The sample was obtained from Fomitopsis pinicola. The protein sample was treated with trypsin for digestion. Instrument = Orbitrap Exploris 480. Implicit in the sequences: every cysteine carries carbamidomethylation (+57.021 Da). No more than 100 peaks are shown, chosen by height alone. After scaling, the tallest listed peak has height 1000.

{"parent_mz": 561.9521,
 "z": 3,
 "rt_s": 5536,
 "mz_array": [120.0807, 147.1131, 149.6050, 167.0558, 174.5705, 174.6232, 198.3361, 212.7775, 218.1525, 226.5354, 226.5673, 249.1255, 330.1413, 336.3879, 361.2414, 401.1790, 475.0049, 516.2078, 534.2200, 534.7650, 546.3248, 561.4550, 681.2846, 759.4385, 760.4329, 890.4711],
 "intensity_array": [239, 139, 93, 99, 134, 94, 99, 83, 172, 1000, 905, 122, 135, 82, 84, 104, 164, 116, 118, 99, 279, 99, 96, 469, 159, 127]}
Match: EFAADFLMGGVSAAVAK, very likely
Elemental formula: C76H118N18O23S | Calculated monoisotopic mass: 1682.8338 Da | Error: +0.4 ppm | Matched intensity: 40% | Backbone bonds with an ion: 7 of 16 | Precursor neutral mass: 1682.834 Da
Fragment matches: {"147.11": "y1", "218.15": "y2", "546.32": "y6", "759.44": "y9", "890.47": "y10", "534.22": "b5", "681.28": "b6", "330.14": "b3-H2O", "401.18": "b4-H2O", "516.21": "b5-H2O", "249.13": "a2", "120.08": "immonium F"}